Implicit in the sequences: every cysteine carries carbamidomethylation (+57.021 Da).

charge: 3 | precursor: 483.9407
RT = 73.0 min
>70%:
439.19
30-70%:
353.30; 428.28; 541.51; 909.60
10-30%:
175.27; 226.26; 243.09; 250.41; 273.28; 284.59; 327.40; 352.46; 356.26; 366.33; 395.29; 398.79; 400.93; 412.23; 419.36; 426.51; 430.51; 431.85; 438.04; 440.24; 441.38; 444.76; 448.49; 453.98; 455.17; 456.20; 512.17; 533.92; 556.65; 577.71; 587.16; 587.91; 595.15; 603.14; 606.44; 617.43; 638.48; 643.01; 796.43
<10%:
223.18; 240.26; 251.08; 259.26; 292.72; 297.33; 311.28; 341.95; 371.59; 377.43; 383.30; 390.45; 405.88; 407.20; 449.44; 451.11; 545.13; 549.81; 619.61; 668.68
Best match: IYYENILLGVPR
Estimated confidence: very strong
PTMs: none
Formula: C69H108N16O18
Explained intensity: 26%
Bonds covered: 4 of 11
Measured neutral mass: 1448.800 Da
Order taken from the database: I1-I6, G9-P11
What each peak is: 909.60 [b7]; 428.28 [y4]; 353.30 [y3-H2O]; 541.51 [y5]; 398.79 [b6^2+]; 638.48 [b11^2+]; 412.23 [a3]; 796.43 [b6]; 175.27 [y1]; 259.26 [b2-H2O]

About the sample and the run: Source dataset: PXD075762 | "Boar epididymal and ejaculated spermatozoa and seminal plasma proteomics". Source organism: Sus scrofa domesticus. The sample: strain: Pietrain; material: ejaculated spermatozoa; health: mature fertile; fraction: gel band 3; extract: SDS extraction, SDS-PAGE in-gel tryptic digest. Enzyme: trypsin. The mass spectrometer used was LTQ Orbitrap Velos, with CID as the fragmentation method. Fragment tolerance: 0.5 m/z.